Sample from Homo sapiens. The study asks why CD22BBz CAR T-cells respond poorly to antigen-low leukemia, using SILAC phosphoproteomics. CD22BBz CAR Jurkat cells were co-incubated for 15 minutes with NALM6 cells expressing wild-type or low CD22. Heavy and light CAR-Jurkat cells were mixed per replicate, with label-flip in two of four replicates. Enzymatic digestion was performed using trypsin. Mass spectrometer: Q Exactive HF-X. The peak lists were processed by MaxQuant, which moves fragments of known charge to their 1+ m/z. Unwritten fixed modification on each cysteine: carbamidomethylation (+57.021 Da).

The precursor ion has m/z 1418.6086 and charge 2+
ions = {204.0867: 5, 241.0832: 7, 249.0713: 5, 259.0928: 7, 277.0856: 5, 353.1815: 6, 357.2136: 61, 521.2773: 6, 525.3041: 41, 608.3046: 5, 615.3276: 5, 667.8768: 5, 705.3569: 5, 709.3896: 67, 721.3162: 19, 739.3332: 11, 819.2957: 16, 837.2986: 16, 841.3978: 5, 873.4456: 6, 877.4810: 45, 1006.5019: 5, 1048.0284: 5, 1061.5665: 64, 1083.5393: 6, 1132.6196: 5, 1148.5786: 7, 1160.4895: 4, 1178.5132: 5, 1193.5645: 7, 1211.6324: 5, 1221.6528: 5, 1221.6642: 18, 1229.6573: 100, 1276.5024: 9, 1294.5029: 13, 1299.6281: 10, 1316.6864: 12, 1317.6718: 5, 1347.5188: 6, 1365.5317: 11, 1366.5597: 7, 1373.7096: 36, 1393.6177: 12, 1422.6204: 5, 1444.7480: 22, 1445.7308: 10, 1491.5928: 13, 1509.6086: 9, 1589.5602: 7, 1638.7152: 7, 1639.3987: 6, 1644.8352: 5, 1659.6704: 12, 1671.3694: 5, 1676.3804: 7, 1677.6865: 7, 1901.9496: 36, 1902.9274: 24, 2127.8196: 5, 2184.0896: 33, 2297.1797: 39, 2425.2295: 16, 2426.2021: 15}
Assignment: STS(ph)PSDS(ph)LPCSLAGSPAPSPAPSPAPAGL
Estimated probability: 0.25
Also possible: S(ph)TS(ph)PSDSLPCSLAGSPAPSPAPSPAPAGL (0.15); S(ph)TSPSDS(ph)LPCSLAGSPAPSPAPSPAPAGL (0.15); STS(ph)PS(ph)DSLPCSLAGSPAPSPAPSPAPAGL (0.10); none of these (0.35)
Measured neutral mass: 2835.203 Da
Annotation (best match): int. SPAP (353.1815), y4 (357.2136), int. PAPSPA (521.2773), y6 (525.3041), y8 (709.3896), b8-H3PO4 (837.2986), y10 (877.4810), y12 (1061.5665), y14 (1229.6573), b12-H3PO4 (1294.5029), y15 (1316.6864), b13-H3PO4 (1365.5317), y16 (1373.7096), y17 (1444.7480), b15-H3PO4 (1509.6086), b15-H2O (1589.5602), b17-H3PO4 (1677.6865), y21 (1901.9496)